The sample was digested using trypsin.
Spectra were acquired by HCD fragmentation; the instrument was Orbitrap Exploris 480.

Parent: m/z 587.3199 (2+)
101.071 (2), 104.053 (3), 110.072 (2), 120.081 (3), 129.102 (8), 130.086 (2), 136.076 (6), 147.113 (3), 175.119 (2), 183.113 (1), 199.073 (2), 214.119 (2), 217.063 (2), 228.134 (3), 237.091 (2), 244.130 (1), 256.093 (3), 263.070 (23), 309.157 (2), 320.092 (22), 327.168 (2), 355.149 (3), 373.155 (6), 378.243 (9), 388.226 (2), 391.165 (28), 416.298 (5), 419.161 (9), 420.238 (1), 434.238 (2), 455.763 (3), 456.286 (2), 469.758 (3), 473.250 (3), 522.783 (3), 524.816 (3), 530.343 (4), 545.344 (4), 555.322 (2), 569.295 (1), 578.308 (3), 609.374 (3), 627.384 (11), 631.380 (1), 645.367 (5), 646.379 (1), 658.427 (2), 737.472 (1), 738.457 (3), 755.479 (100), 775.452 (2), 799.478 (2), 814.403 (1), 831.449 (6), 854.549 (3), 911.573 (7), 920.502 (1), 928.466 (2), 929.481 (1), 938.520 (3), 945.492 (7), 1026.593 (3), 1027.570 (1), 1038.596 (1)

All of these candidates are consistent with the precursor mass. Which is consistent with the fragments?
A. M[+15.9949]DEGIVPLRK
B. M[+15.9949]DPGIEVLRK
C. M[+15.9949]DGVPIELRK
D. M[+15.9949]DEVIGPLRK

M[+15.9949]DGVPIELRK, listed as C.

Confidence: 99%
Ions assigned: [(755.48, "y6+"), (391.17, "a4+"), (263.07, "b2+"), (320.09, "b3+"), (378.24, "y6++"), (419.16, "b4+"), (129.10, "y1-H2O+"), (911.57, "y8+"), (416.30, "y3+"), (545.34, "y4+"), (578.31, "parent-H2O++"), (104.05, "M immonium"), (738.46, "y6-NH3+"), (256.09, "b3-CH4SO+"), (854.55, "y7+"), (147.11, "y1+"), (1026.59, "y9+"), (609.37, "int(PIELR)"), (456.29, "y8++"), (658.43, "y5+"), (555.32, "parent-CH4SO++"), (130.09, "y1-NH3+"), (199.07, "b2-CH4SO+"), (737.47, "y6-H2O+")]
Probably co-isolated: GAVNWDNRLK, 2+, precursor 586.81. Ions: b3+ 228.13, y4+ 530.34, y5+ 645.37, y6+ 831.45, y7+ 945.49